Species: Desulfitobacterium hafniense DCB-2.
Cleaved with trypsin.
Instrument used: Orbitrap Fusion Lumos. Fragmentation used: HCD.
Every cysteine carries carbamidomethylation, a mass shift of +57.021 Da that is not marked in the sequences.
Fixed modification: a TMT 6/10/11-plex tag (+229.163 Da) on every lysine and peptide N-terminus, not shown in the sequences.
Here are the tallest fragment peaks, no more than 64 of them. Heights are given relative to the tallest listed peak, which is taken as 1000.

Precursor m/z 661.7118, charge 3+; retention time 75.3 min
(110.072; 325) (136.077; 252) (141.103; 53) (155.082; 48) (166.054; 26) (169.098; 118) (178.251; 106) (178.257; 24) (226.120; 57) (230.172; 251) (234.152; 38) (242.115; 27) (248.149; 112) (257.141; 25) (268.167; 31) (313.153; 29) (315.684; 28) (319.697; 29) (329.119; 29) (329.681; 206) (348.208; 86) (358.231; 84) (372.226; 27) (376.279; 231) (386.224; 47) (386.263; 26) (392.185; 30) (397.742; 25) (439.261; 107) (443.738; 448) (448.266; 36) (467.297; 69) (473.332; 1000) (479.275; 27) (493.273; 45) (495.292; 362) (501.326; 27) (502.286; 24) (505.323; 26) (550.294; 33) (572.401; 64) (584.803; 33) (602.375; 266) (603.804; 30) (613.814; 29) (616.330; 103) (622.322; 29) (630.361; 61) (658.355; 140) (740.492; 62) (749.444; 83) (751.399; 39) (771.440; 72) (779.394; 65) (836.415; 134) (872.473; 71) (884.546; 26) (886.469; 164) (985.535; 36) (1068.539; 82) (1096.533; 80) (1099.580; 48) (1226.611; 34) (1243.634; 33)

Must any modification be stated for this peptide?
No modifications to list.

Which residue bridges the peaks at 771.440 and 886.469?
Spacing 115.029 -> aspartate (D), residue mass 115.027.

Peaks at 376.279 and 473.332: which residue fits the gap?
Gap: 97.053 | Match: proline (P) | Residue mass: 97.053

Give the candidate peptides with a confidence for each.
#1 GAHYLDVNSGPAVPK, probability 99%

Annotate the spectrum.
immonium H = 110.072, immonium Y = 136.077, int(PA-CO) = 141.103, int(GP) = 155.082, int(PA) = 169.098, int(GPA) = 226.120, cleaved tag = 230.172, int(SGP) = 242.115, b3++ = 248.149, int(PAV) = 268.167, int(SGPA) = 313.153, b4++ = 329.681, b2 = 358.231, y1 = 376.279, b5++ = 386.224, int(YLD) = 392.185, b6++ = 443.738, a3 = 467.297, y2 = 473.332, b7++ = 493.273, b3 = 495.292, b8++ = 550.294, y3 = 572.401, b9-H2O++ = 584.803, b10-NH3++ = 613.814, b10++ = 622.322, a4 = 630.361, b4 = 658.355, y5 = 740.492, b5 = 771.440, y7 = 884.546, b6 = 886.469, b7 = 985.535, b8 = 1099.580, b10-NH3 = 1226.611, b10 = 1243.634